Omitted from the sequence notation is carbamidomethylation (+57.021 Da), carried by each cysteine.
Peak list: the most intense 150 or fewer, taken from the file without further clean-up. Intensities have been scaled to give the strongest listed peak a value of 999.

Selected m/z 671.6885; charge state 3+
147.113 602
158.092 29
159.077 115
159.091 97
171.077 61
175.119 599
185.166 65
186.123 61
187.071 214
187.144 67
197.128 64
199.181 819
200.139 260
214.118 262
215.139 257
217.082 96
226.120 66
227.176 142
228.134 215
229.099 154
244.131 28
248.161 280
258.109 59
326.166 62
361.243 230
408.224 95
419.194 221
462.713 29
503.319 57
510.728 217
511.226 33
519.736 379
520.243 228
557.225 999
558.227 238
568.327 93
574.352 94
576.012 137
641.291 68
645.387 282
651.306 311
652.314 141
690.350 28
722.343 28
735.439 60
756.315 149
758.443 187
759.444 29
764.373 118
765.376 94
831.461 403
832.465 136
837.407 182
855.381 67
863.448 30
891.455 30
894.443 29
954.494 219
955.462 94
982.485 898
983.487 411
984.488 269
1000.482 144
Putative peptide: LLDEREPEVTGEAAAALTK (prob. 0.99)
Mods: none; Elemental formula: C86H145N23O32; Error: +0.5 ppm; Cleavages seen: 9 of 18; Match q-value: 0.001
Fragment matches: 147.113 -> y1; 199.181 -> a2; 214.118 -> int. AAA; 227.176 -> b2; 248.161 -> y2; 258.109 -> int. GEA; 361.243 -> y3; 503.319 -> y5; 574.352 -> y6; 645.387 -> y7; 831.461 -> y9; 832.465 -> y9 isotope; 954.494 -> a8; 982.485 -> b8; 983.487 -> b8 isotope; 984.488 -> b8 2nd isotope

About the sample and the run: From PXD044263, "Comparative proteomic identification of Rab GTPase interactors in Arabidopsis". Taxon: Arabidopsis thaliana. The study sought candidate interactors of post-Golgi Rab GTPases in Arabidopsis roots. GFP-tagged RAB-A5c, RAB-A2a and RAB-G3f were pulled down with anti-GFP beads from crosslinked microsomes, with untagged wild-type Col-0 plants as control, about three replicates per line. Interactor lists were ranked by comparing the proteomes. Conditions of this sample: strain: Col-0; material: roots; treatment: naphthyl acetic acid; dose: 5 µM; time: 3 days after treatment (17 days growth); medium: 0.3x Murashige and Skoog, 1% sucrose, liquid; extract: anti-GFP co-immunoprecipitation of crosslinked microsomes. Digestion enzyme: trypsin. Acquired on Q Exactive.